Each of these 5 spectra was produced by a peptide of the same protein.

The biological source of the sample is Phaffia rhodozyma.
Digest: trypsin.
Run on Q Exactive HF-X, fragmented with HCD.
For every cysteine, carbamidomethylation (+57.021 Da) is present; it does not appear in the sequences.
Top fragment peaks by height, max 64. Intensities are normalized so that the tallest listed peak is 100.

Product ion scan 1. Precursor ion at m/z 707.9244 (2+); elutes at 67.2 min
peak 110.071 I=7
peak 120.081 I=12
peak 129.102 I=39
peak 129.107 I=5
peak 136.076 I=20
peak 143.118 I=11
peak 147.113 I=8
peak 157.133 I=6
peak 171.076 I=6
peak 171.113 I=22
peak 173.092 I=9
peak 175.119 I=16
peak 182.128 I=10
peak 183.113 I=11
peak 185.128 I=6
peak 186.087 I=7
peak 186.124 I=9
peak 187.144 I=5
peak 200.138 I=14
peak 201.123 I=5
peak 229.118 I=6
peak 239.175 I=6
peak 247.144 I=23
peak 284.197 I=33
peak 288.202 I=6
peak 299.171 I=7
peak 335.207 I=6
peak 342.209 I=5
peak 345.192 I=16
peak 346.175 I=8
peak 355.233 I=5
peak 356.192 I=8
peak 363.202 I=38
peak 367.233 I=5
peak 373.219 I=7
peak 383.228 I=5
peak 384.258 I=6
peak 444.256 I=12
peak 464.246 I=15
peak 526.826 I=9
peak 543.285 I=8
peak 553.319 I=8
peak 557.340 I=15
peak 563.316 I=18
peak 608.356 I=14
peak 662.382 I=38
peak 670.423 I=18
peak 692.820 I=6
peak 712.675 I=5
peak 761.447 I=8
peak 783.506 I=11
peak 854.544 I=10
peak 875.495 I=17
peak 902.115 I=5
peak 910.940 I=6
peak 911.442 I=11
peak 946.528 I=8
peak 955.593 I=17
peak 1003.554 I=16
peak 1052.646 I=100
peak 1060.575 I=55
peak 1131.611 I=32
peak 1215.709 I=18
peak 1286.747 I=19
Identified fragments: 175.12 (y1), 373.22 (y3), 444.26 (y4), 557.34 (y5), 670.42 (y6), 783.51 (y7), 854.54 (y8), 955.59 (y9), 1052.65 (y10), 526.83 (y10(2+)), 1215.71 (y11), 608.36 (y11(2+)), 1286.75 (y12), 200.14 (b2), 363.20 (b3), 356.19 (y3-NH3), 182.13 (b2-H2O), 183.11 (b2-NH3), 345.19 (b3-H2O), 346.18 (b3-NH3), 335.21 (a3), 157.13 (AL-CO internal), 173.09 (TA internal), 185.13 (AL internal), 383.23 (PTAL internal), 136.08 (imm. Y)
Proposed peptides:
- KAYPTALILAPTR (prob. 0.99)
Probably mixed in: GLLAGGANVVVTTSR (2+), giving 171.11 (b2), 284.20 (b3), 355.23 (b4), 464.25 (y4), 563.32 (y5), 662.38 (y6), 761.45 (y7), 875.50 (y8), 946.53 (y9), 1003.55 (y10), 1060.58 (y11), 1131.61 (y12)

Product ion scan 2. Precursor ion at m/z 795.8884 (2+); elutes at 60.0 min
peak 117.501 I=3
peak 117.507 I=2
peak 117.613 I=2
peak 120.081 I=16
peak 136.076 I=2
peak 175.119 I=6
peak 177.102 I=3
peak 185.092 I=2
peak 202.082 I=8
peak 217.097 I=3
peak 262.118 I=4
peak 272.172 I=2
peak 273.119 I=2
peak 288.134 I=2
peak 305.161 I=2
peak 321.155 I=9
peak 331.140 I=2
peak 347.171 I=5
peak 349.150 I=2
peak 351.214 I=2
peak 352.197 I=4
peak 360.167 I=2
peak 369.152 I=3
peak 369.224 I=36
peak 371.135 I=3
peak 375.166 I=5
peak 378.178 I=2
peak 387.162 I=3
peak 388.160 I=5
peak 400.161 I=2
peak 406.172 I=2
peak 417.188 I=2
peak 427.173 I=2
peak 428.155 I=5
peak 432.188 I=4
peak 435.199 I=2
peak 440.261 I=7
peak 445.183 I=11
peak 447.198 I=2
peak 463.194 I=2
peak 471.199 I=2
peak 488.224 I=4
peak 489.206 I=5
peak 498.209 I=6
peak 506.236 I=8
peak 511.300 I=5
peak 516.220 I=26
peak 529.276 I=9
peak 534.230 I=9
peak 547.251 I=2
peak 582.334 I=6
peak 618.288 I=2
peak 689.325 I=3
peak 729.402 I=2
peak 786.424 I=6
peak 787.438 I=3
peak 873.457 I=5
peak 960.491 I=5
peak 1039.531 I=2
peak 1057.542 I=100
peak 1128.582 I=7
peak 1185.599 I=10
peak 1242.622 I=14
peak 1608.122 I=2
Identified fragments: 175.12 (y1), 272.17 (y2), 369.22 (y3), 440.26 (y4), 511.30 (y5), 582.33 (y6), 729.40 (y7), 786.42 (y8), 873.46 (y9), 960.49 (y10), 1057.54 (y11), 529.28 (y11(2+)), 1128.58 (y12), 1185.60 (y13), 1242.62 (y14), 202.08 (b3), 349.15 (b4), 406.17 (b5), 463.19 (b6), 534.23 (b7), 351.21 (y3-H2O), 352.20 (y3-NH3), 1039.53 (y11-H2O), 331.14 (b4-H2O), 388.16 (b5-H2O), 445.18 (b6-H2O), 516.22 (b7-H2O), 321.16 (a4), 378.18 (a5), 435.20 (a6), 506.24 (a7), 185.09 (PS internal), 262.12 (GGF internal), 347.17 (GFAA internal), 547.25 (PSSGFA internal), 120.08 (imm. F)
Proposed peptides:
- SGGFGGAPSSGFAAAPPR (prob. 0.99)

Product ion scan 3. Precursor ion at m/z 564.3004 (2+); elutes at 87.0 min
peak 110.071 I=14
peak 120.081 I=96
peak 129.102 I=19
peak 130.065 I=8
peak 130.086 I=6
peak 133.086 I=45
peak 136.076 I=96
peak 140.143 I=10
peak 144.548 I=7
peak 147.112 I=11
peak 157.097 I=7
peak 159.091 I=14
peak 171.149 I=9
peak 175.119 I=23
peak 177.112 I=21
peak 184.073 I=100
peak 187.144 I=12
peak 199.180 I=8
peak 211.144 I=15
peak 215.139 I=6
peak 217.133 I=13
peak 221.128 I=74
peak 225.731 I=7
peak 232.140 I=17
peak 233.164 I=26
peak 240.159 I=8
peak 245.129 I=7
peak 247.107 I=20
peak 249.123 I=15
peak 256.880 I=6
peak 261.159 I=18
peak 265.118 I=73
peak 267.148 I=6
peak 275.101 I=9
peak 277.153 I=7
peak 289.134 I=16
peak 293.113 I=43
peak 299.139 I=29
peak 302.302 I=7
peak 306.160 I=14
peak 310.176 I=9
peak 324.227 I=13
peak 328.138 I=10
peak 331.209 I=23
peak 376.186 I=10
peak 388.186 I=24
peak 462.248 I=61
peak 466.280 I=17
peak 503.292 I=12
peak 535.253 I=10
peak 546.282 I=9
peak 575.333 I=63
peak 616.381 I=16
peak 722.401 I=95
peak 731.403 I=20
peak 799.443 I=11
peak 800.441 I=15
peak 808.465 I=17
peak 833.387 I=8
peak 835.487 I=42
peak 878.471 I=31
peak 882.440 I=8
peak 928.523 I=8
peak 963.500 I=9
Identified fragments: 175.12 (y1), 232.14 (y2), 331.21 (y3), 462.25 (y4), 575.33 (y5), 722.40 (y6), 835.49 (y7), 293.11 (b2), 275.10 (b2-H2O), 388.19 (b3-H2O), 535.25 (b4-H2O), 265.12 (a2), 129.10 (VG-CO internal), 157.10 (VG internal), 233.16 (IF-CO internal), 245.13 (LM internal), 261.16 (IF internal), 277.15 (YI internal), 120.08 (imm. F), 136.08 (imm. Y)
Proposed peptides:
- EYIFLMVGR (prob. 0.99)
Probably mixed in: TFFDLITNR (2+), giving 249.12 (b2), 503.29 (y4), 616.38 (y5), 731.40 (y6), 878.47 (y7)

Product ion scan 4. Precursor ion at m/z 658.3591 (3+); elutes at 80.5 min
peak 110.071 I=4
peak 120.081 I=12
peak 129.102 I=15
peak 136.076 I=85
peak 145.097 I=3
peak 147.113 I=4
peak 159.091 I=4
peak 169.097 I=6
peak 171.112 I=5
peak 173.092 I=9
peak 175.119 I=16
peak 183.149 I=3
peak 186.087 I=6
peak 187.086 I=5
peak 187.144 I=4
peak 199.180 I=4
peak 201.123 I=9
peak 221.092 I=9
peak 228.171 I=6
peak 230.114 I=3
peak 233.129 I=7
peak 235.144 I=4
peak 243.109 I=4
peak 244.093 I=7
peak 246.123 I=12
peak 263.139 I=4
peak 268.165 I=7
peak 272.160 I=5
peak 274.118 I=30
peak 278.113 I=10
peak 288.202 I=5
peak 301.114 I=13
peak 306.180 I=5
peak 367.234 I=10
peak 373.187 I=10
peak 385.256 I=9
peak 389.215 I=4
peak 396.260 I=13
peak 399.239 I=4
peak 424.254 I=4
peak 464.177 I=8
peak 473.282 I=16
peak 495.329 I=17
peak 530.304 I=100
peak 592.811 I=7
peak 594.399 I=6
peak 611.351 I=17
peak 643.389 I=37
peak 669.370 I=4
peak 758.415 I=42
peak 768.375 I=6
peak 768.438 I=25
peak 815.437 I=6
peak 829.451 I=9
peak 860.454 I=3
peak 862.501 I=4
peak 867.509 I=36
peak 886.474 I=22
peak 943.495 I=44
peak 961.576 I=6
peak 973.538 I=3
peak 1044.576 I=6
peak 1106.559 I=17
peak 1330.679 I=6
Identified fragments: 175.12 (y1), 288.20 (y2), 473.28 (y4), 530.30 (y5), 643.39 (y6), 758.42 (y7), 829.45 (y8), 886.47 (y9), 943.50 (y10), 1106.56 (y11), 274.12 (b2), 373.19 (b3), 669.37 (b6), 768.44 (b7), 867.51 (b8), 1330.68 (b13), 399.24 (y3-NH3), 246.12 (a2), 169.10 (PA internal), 171.11 (AV internal), 186.09 (GQ internal), 221.09 (YG internal), 228.17 (VK internal), 235.14 (VY-CO internal), 243.11 (GGQ internal), 244.09 (GAD internal), 263.14 (VY internal), 268.17 (PAV internal), 278.11 (YGG internal), 301.11 (GGAD internal), 367.23 (PAVV internal), 396.26 (VKPA internal), 136.08 (imm. Y), 159.09 (imm. W)
Proposed peptides:
- SWVKPAVVYGGADIGGQLR (prob. 0.99)

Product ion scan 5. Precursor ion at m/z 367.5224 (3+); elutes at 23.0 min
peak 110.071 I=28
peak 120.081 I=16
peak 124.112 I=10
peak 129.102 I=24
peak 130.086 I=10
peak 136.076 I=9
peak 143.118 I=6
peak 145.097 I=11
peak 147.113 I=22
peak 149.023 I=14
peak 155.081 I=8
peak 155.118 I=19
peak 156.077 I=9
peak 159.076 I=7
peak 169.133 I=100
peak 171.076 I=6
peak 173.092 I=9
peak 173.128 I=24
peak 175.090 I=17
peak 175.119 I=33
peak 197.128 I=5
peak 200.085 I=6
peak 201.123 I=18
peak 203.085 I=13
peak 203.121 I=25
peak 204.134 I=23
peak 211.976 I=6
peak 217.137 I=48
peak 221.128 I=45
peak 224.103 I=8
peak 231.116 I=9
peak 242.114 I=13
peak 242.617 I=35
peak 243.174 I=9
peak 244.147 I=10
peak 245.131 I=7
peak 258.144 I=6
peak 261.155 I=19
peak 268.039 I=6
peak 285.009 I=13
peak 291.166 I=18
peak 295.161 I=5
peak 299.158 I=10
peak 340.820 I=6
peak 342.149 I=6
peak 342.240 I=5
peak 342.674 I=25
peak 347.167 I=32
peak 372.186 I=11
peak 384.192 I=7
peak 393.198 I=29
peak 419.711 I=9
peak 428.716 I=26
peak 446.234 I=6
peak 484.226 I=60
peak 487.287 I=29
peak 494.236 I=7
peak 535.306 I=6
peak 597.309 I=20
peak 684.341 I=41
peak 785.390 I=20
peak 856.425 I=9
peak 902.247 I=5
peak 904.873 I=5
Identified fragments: 175.12 (y1), 347.17 (y3), 484.23 (y4), 242.62 (y4(2+)), 597.31 (y5), 299.16 (y5(2+)), 684.34 (y6), 342.67 (y6(2+)), 785.39 (y7), 393.20 (y7(2+)), 856.43 (y8), 428.72 (y8(2+)), 494.24 (y9(2+)), 245.13 (b2), 384.19 (y7-H2O(2+)), 419.71 (y8-H2O(2+)), 217.14 (a2), 145.10 (AT-CO internal), 155.08 (AT-H2O internal), 173.09 (AT internal), 173.13 (SI-CO internal), 175.09 (MA-CO internal), 201.12 (SI internal), 203.09 (MA internal), 110.07 (imm. H)
Proposed peptides:
- LMATSIHGDR (prob. 0.99)

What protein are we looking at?
RNA helicase (A0A0F7SFG0).

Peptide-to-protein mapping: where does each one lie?
KAYPTALILAPTR (246-258), SWVKPAVVYGGADIGGQLR (275-293), EYIFLMVGR (381-389), LMATSIHGDR (451-460), SGGFGGAPSSGFAAAPPR (607-624).

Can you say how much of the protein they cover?
The covered part amounts to 69 of 644 residues (11%).